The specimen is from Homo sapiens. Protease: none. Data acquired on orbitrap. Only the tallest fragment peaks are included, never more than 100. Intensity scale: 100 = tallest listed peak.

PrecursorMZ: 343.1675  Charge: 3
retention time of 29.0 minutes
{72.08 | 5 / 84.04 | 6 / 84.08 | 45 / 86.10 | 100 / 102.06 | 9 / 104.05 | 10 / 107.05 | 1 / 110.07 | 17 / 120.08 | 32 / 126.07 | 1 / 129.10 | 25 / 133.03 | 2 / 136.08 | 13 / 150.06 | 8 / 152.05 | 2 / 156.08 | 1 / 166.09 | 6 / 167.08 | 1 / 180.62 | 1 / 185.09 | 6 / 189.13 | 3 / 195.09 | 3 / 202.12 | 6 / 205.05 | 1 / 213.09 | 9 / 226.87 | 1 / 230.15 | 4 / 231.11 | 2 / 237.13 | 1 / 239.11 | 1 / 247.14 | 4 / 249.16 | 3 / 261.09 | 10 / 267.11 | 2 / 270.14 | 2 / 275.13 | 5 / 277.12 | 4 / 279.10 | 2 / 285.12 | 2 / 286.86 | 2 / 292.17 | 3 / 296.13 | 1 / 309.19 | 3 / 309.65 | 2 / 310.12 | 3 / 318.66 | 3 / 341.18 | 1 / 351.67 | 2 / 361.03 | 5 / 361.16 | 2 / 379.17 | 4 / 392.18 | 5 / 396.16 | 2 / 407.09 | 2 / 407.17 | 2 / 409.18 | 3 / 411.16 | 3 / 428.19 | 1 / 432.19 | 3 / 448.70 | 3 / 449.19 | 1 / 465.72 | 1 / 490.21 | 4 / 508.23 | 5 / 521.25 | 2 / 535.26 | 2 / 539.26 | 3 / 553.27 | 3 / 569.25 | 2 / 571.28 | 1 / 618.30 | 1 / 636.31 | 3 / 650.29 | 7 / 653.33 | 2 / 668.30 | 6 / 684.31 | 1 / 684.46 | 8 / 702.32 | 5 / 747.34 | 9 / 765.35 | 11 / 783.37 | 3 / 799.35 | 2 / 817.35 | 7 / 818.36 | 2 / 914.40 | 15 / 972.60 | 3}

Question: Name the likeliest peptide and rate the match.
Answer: IPDGHTKEM
Certainty: secure, 99%

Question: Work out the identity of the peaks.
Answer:
ion	m/z
y1	150.06
y2	279.10
y4	508.23
y6	702.32
y6++	351.67
y7	817.35
y7++	409.18
y8	914.40
y2-H2O	261.09
y6-H2O	684.31
y7-H2O	799.35
y8-H2O++	448.70
y8-NH3++	449.19
internal GHT	296.13
internal DGH	310.12
internal PDGH	407.17
internal DGHT	411.16
internal PDGHTK	636.31
imm. E-H2O	84.04
imm. K-NH3	84.08
imm. L/I	86.10
imm. E	102.06
imm. M	104.05
imm. H	110.07

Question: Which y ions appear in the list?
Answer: y1, y2, y4, y6, y7 and y8.

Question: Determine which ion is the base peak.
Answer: The ion imm. L/I gives the peak at m/z 86.10; it corresponds to the immonium ion of leucine or isoleucine.

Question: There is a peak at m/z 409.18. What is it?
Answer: For m/z 409.18, the assignment is y7++: the last 7 residues (DGHTKEM), charge 2+.